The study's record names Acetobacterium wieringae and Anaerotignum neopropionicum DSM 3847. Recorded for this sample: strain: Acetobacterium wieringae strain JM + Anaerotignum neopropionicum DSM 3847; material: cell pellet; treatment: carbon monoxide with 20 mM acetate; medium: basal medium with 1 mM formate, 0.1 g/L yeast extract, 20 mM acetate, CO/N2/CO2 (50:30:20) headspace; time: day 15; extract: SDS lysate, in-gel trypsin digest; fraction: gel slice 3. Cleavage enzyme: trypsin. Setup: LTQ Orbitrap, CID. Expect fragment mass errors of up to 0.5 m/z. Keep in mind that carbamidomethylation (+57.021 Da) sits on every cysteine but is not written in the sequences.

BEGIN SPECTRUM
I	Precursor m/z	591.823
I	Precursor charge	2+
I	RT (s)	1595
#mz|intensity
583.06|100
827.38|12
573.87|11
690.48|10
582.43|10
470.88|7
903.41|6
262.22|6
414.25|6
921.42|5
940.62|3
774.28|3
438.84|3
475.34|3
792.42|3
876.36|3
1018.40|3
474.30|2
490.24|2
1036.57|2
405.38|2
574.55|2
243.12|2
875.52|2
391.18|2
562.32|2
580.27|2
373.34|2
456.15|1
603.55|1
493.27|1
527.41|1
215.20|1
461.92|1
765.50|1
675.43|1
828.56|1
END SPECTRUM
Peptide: ELIHSLVEDK, probability 99%
Modified residues: none
Molecular formula: C52H87N13O18
Calculated monoisotopic mass: 1181.6292 Da
Share of listed intensity explained: 79%
Residues whose order the peaks leave open: E1-L2, D9-K10
Ions assigned:
ion	m/z
b2	243.12
y2	262.22
y3	391.18
y7-H2O 2+	405.38
y7 2+	414.25
y8 2+	470.88
b4-H2O	475.34
y4	490.24
b4	493.27
b5-H2O	562.32
b5	580.27
prec-H2O 2+	583.06
y6	690.48
b7	792.42
y7	827.38
y7 M+1	828.56
b8-H2O	903.41
b8	921.42
y8	940.62
b9-H2O	1018.40